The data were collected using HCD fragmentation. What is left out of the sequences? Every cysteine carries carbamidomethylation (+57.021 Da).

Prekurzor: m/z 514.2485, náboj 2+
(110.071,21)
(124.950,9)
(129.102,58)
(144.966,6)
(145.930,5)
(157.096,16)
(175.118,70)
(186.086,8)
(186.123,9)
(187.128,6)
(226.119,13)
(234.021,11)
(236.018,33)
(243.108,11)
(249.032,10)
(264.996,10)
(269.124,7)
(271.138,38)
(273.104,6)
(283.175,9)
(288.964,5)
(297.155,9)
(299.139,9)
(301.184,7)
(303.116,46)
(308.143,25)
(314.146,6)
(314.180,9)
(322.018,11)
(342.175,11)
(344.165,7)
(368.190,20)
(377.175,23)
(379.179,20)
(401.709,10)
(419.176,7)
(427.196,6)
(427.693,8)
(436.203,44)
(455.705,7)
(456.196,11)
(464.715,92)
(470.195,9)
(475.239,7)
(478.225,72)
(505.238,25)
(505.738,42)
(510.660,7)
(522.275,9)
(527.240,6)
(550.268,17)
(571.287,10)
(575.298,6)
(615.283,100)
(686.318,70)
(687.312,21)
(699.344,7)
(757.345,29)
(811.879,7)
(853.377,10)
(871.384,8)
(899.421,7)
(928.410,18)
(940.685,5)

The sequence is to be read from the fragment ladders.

Precursor at m/z 514.2485 and 2+, hence neutral mass 1026.482 Da.

y ions read from the C-terminal end; the starting point is water plus a proton (19.018):
y1 175.118: +156.100 = R
y3 377.175: +202.057 = tentatively D + S, order unknown
y4 478.225: +101.050 = T
y5 615.283: +137.058 = H
y6 686.318: +71.035 = A
y7 757.345: +71.027 = A
y8 871.384: +114.039 = N
y9 928.410: +57.026 = G
Going from the last y ion to the whole peptide (MH+): 99.08 = V

b series, reading in from the N-terminus, initial value a proton (1.007):
b(n) 157.096: +156.089 = tentatively R, or G + V, order unknown
b(n) 271.138: +114.042 = N
b(n) 342.175: +71.037 = A
b(n) 550.268: +208.093 = tentatively A + H, order unknown
b(n) 853.377: +303.109 = residues not identified by this step
Step from the final b ion to the whole peptide (MH+ - H2O): 156.10 = R

That gives VGNAAHT<202.057>R; these steps do not settle the rest.

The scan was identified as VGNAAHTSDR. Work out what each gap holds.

Gap 202.057 -> SD (202.059)
Total: 1026.484 Da calculated, 1026.482 Da from the precursor.

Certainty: 99%
Matched peaks: 110.07 [Imm-H], 129.10 [a2+], 157.10 [b2+], 175.12 [y1+], 186.09 [int NA], 243.11 [int GNA], 271.14 [b3+], 299.14 [y5-H2O++], 308.14 [y5++], 314.15 [int GNAA], 314.18 [a4+], 342.18 [b4+], 377.18 [y3+], 379.18 [y7++], 427.20 [b9++], 427.69 [y8-NH3++], 436.20 [y8++], 455.71 [y9-H2O++], 456.20 [y9-NH3++], 464.72 [y9++], 478.23 [y4+], 505.24 [precursor-H2O++], 505.74 [precursor-NH3++], 522.28 [a6+], 550.27 [b6+], 615.28 [y5+], 686.32 [y6+], 757.35 [y7+], 853.38 [b9+], 871.38 [y8+], 928.41 [y9+]